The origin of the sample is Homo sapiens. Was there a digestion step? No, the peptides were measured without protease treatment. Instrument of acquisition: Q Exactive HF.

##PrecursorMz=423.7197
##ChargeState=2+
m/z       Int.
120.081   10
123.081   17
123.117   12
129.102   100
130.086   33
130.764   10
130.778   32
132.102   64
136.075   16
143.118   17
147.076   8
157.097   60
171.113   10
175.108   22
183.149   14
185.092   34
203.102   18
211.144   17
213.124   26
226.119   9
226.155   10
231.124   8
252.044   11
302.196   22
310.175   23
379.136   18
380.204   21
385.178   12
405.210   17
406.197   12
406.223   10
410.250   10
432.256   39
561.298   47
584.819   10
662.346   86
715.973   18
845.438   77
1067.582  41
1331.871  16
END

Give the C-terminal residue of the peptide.
Leucine or isoleucine, i.e. L/I.

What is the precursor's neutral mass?
Subtract 1.00728 from the m/z and multiply the result by 2: 845.425 Da.

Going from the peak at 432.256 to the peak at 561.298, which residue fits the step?
The gap amounts to 129.042; the matching residue is glutamate (E) at residue mass 129.043.

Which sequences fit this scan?
1. SPTEGRSL (prob. 0.98)

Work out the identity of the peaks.
| m/z | ion |
|---|---|
| 132.102 | y1 |
| 432.256 | y4 |
| 561.298 | y5 |
| 662.346 | y6 |
| 380.204 | y7++ |
| 185.092 | b2 |
| 157.097 | a2 |

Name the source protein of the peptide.
Probable E3 ubiquitin-protein ligase HERC3 (HERC3, Q15034), residues 831 to 838.

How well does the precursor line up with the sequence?
The expected m/z is 423.7194, making the error +0.7 ppm.